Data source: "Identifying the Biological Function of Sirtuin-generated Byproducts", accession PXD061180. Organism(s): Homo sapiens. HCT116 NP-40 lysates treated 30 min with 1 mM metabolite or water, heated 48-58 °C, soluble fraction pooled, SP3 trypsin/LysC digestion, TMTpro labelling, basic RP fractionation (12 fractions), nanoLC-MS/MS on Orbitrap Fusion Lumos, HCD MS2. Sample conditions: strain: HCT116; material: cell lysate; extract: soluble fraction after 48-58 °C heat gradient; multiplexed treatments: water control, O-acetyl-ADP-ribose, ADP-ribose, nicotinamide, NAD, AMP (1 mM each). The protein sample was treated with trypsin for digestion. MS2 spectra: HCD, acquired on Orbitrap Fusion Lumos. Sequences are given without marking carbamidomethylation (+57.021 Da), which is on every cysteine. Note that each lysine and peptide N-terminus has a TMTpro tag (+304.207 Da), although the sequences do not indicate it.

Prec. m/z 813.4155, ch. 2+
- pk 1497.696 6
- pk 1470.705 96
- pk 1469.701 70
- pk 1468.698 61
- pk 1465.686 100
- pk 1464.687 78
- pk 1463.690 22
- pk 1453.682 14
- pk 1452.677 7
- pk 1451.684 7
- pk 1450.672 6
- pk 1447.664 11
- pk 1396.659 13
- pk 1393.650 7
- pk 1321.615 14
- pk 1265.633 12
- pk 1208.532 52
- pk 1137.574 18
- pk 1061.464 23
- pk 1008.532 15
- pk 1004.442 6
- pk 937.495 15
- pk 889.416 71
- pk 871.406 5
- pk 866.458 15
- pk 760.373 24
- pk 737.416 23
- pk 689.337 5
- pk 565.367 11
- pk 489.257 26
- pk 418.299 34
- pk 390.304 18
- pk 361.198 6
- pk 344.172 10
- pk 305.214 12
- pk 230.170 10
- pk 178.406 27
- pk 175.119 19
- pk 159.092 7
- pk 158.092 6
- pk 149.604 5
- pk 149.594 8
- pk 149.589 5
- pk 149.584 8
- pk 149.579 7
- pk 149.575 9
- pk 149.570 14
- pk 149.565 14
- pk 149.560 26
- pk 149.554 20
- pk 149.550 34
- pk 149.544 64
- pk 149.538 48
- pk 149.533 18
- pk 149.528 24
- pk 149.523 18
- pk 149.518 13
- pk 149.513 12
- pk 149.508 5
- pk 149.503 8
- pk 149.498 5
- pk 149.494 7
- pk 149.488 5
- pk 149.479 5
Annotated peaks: y1 at 175.119 | y2 at 361.198 | y3 at 489.257 | y5 at 689.337 | y6 at 760.373 | y7 at 889.416 | y8 at 1004.442 | y9 at 1061.464 | y10 at 1208.532 | b1 at 418.299 | b2 at 565.367 | b4 at 737.416 | b5 at 866.458 | b6 at 937.495 | b7 at 1008.532 | b8 at 1137.574 | b9 at 1265.633 | y1-NH3 at 158.092 | y2-NH3 at 344.172 | y7-H2O at 871.406 | a1 at 390.304 | imm. W at 159.092 | intact tag at 305.214
Proposed peptides:
* LFGDEAAEQWR (confidence 0.99)
Elemental formula: C67[13C]7H109N17[15N]2O22
Calculated mass: 1624.8170 Da
Error: -0.3 ppm
Intensity explained: 32%
Bond coverage: 10 of 10
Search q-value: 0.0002
Protein: Peroxisomal leader peptide-processing protease (TYSND1, Q2T9J0)
Protein positions: 150-160